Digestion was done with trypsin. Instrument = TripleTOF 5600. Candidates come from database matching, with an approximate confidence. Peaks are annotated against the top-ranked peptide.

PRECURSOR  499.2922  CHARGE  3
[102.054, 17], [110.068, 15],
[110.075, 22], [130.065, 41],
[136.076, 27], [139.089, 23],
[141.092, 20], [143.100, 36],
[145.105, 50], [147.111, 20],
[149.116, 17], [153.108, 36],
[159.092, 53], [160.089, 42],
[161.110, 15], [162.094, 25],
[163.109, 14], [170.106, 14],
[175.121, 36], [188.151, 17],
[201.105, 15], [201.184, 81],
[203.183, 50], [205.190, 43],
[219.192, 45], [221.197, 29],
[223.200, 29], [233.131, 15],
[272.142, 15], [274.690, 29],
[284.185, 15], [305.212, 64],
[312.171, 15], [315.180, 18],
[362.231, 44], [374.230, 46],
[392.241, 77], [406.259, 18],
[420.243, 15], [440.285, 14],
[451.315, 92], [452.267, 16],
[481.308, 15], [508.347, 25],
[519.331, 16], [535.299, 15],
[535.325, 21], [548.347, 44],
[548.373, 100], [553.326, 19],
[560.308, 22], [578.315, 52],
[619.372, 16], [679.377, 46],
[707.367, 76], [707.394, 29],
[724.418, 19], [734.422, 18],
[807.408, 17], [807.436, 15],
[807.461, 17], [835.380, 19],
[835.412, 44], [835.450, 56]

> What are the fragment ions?
y1 +K(itraq8) 451.315, y2 +P 548.373, y2²⁺ 274.690, b1 +(itraq8)-S 392.241, b2 +W 578.315, b3 +E 707.367, b4 +Q 835.412, b2-H2O 560.308, a3 679.377, Imm-E 102.054, Imm-W 159.092, cleaved tag 305.212

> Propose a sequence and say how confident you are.
(itraq8)-SWEQIPK(itraq8) (prob. 0.99)

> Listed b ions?
b1, b2, b3 and b4.

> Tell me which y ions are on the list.
y1 and y2.

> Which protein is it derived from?
Transmembrane protein 214 (TMEM214, A0ABI7XFY8), residues 422 to 428.